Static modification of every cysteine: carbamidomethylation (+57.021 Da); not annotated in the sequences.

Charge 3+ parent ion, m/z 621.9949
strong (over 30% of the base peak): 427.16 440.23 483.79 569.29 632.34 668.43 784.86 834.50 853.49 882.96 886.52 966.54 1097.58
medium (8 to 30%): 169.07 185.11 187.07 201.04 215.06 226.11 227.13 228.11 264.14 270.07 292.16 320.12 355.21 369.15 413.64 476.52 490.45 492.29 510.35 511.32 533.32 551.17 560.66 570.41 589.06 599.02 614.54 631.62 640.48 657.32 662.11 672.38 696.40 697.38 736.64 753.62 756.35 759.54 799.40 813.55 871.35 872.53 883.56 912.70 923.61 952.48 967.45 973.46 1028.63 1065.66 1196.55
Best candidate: VPVFR[+10.0083]PMDLMVEASPR[+10.0083]
Confidence: 99%
Monoisotopic mass: 1862.9650 Da
Mass error: -1.1 ppm
Explained intensity: 41%
Bonds covered: 10 of 15
Protein: Serine/threonine-protein phosphatase 2A 55 kDa regulatory subunit B alpha isoform (PPP2R2A, P63151)
Protein positions: 154-169
Observed mass: 1862.963 Da
Order taken from the database: F4-D8, S14-P15
Annotation: 185.11 [y1], 369.15 [y3], 440.23 [y4], 569.29 [y5], 668.43 [y6], 799.40 [y7], 784.86 [y13 2+], 834.50 [y14 2+], 882.96 [y15 2+], 952.48 [b8], 1065.66 [b9], 533.32 [b9 2+], 1196.55 [b10], 599.02 [b10 2+], 264.14 [y2-H2O], 169.07 [a2], 570.41 [y5 isotope]

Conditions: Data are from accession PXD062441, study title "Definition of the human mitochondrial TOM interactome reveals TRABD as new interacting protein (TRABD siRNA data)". The sample comes from Homo sapiens. SILAC-labelled HEK293 Flp-In T-REx cells, siRNA knockdown for 72 h, equal lysate amounts mixed, urea lysis, reduction/alkylation, tryptic in-solution digestion; Vanquish Neo UHPLC coupled to Orbitrap Ascend Tribrid. Recorded for this sample: strain: HEK293 Flp-In T-REx; material: whole cell lysate; medium: SILAC DMEM high glucose with 10% dialyzed FBS; time: 72 h after siRNA transfection; silac mix: TRABD siRNA versus non-targeting siRNA. Digestion protease: trypsin. Tandem mass spectra were obtained on Orbitrap Ascend by means of HCD fragmentation. Expect fragment mass errors of up to 0.5 m/z.